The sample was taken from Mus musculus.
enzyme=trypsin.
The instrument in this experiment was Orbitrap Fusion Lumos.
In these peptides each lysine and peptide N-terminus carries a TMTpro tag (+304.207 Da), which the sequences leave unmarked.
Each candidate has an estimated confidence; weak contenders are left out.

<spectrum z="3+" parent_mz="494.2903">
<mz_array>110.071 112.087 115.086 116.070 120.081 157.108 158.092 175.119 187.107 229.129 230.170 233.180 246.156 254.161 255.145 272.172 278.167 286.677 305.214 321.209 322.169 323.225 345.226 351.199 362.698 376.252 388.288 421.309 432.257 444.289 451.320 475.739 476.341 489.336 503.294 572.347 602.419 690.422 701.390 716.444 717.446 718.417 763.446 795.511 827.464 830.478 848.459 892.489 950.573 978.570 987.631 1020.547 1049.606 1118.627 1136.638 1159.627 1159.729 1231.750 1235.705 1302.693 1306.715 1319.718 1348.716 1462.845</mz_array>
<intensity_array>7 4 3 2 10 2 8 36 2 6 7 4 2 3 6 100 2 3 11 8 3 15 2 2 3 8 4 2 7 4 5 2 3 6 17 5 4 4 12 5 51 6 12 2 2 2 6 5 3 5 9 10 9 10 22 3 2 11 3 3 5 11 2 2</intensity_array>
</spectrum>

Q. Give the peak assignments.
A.
175.119  y1
246.156  y2
345.226  y3
432.257  y4
503.294  y5
763.446  y7
892.489  y8
1020.547  y9
718.417  b3
978.570  b5
1049.606  b6
1136.638  b7
1235.705  b8
157.108  y1-H2O
158.092  y1-NH3
229.129  y2-NH3
572.347  b2-NH3
286.677  b2-NH3++
701.390  b3-NH3
351.199  b3-NH3++
848.459  b4-NH3
1118.627  b7-H2O
690.422  a3
950.573  a5
112.087  imm R-NH3
120.081  imm F
305.214  intact tag

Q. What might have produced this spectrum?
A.
#1 RQEFLASVAR [0.99]

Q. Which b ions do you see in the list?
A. b3, b5, b6, b7 and b8.

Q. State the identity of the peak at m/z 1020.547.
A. That peak, m/z 1020.547, is y9: the last 9 residues (QEFLASVAR), charge 1+.

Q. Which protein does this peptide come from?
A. Ankyrin repeat and IBR domain-containing protein 1 (Ankib1, Q6ZPS6), residues 722 to 731.

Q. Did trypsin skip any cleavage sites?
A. The enzyme failed to cut after R1, giving a count of 1.